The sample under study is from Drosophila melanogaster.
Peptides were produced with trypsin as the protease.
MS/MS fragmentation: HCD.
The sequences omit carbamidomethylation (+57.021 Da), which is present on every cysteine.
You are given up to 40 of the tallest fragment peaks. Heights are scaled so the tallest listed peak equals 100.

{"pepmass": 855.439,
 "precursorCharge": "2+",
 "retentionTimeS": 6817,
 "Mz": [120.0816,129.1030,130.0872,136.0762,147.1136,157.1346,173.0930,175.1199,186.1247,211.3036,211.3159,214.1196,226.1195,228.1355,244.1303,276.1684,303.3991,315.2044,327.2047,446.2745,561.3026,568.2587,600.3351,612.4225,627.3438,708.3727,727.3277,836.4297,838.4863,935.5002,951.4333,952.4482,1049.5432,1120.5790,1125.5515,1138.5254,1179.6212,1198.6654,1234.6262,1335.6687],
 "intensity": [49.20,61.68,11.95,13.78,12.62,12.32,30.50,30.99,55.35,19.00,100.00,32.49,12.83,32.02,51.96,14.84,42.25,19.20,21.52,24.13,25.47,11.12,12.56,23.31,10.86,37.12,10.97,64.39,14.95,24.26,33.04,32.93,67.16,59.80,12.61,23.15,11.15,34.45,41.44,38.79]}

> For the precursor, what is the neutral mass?
In daltons, 1708.863, from (m/z − 1.00728) × 2.

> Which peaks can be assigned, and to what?
120.0816 -> immonium F, 175.1199 -> y1, 186.1247 -> int(NV-CO), 214.1196 -> int(NV), 228.1355 -> b3, 276.1684 -> y2, 446.2745 -> y4, 561.3026 -> y5, 708.3727 -> y6, 836.4297 -> y7, 935.5002 -> y8, 1049.5432 -> y9, 1120.5790 -> y10, 1234.6262 -> y11, 1335.6687 -> y12

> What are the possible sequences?
GGIFTNANVQFDAVTR
Posterior probability: 0.99